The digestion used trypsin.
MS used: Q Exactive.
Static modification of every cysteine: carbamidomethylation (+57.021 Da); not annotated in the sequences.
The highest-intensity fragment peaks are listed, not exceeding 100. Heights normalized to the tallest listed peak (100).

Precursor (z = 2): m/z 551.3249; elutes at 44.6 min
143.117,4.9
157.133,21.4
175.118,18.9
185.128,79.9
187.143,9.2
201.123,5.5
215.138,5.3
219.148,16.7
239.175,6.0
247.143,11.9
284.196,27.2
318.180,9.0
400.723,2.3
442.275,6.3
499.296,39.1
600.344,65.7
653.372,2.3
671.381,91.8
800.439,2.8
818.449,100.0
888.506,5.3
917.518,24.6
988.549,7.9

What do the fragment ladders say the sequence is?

With a charge of 2+, the precursor at m/z 551.3249 amounts to 1100.635 Da as a neutral molecule.

The y series is read from the C-terminus and starts from water plus a proton (19.018):
y1 175.118: +156.100 = R
y(n) 442.275: +267.157 = an unread stretch
y(n) 499.296: +57.021 = G
y(n) 600.344: +101.048 = T
y(n) 671.381: +71.037 = A
y(n) 818.449: +147.068 = F
y(n) 917.518: +99.069 = V
y(n) 988.549: +71.031 = A
Between the last y ion and the whole peptide (MH+): 113.09 = L/I

b series, N-terminal residue first, counted from a proton (1.007):
b2 185.128: +184.121 = a gap that may be A + L/I (this step gives no order)
b3 284.196: +99.068 = V

So far the sequence reads LAVFATG<gap 267.157>R, with masses in place of the unread parts. I and L are not distinguished.

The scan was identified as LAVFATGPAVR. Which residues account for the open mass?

The gap of 267.157 is PAV, calculated 267.158.
Calculated mass 1100.634 Da; observed 1100.635 Da.

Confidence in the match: very high, 99%
Fragment matches: 157.13 -> a2, 175.12 -> y1, 185.13 -> b2, 219.15 -> internal-VF-CO, 247.14 -> internal-VF, 284.20 -> b3, 318.18 -> internal-AVF, 400.72 -> y8-H2O 2+, 442.28 -> y4, 499.30 -> y5, 600.34 -> y6, 653.37 -> y7-H2O, 671.38 -> y7, 800.44 -> y8-H2O, 818.45 -> y8, 917.52 -> y9, 988.55 -> y10